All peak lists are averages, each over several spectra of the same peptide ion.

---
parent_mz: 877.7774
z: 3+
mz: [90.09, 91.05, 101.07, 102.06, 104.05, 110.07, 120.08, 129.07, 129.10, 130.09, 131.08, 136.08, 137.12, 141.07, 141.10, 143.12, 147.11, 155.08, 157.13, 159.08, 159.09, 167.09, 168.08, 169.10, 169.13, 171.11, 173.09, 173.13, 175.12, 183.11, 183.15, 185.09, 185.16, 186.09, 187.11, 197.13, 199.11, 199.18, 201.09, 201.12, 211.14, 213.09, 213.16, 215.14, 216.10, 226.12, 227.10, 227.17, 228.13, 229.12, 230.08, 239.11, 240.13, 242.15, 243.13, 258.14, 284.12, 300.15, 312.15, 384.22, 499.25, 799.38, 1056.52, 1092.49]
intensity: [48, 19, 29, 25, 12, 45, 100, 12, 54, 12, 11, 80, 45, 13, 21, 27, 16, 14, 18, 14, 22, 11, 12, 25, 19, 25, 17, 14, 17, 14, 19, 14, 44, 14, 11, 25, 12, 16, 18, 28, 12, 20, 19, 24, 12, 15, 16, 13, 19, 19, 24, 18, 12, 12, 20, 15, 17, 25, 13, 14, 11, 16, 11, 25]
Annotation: 101.07 (immonium Q) | 102.06 (immonium E) | 120.08 (immonium F) | 136.08 (immonium Y) | 155.08 (b(2)-18) | 173.09 (b(2)) | 284.12 (b(3)-18) | 384.22 (y(3)) | 499.25 (y(4)) | 1092.49 (y(9))
Ranking: {"ATEALAGELDGVVITVPAYFDDAQR[+10.0083]": "about even"}

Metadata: The origin of the sample is Escherichia coli. The data were collected using HCD fragmentation.